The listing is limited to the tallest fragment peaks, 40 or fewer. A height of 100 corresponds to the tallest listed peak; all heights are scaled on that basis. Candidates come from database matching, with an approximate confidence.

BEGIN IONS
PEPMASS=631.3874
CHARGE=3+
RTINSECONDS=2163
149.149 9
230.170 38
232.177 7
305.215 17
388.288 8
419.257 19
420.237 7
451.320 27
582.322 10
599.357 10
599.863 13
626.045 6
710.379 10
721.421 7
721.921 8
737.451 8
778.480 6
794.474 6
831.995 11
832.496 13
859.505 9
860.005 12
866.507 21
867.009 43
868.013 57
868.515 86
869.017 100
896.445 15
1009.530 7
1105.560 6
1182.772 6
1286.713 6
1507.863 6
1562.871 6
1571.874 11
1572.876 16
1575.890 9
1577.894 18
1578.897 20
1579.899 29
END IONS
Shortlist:
* [TMTpro]-NYQGELK[TMTpro]K[TMTpro] (prob. 99%)
Molecular formula: C67[13C]21H145N15[15N]6O23
Mass error: +2.9 ppm
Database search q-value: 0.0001
From protein: Elongation factor G, mitochondrial (Gfm1, Q8K0D5)
Location: 373-380
Precursor neutral mass: 1891.140 Da
Residues the ladder does not order: G4-E5
Peak assignments: 305.22 = whole tag, 419.26 = b1, 451.32 = y1, 582.32 = b2, 710.38 = b3, 721.42 = b7(2+), 721.92 = b7(2+) M+1, 737.45 = y7(2+), 896.45 = b5, 1009.53 = b6, 1182.77 = y5

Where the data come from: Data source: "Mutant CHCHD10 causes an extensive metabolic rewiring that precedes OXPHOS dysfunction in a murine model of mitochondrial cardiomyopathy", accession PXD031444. Organism(s): Mus musculus. Conditions of this sample: material: heart. The peptides come from proteins digested with trypsin. The spectra come from Orbitrap Fusion Lumos, and fragmentation was by HCD.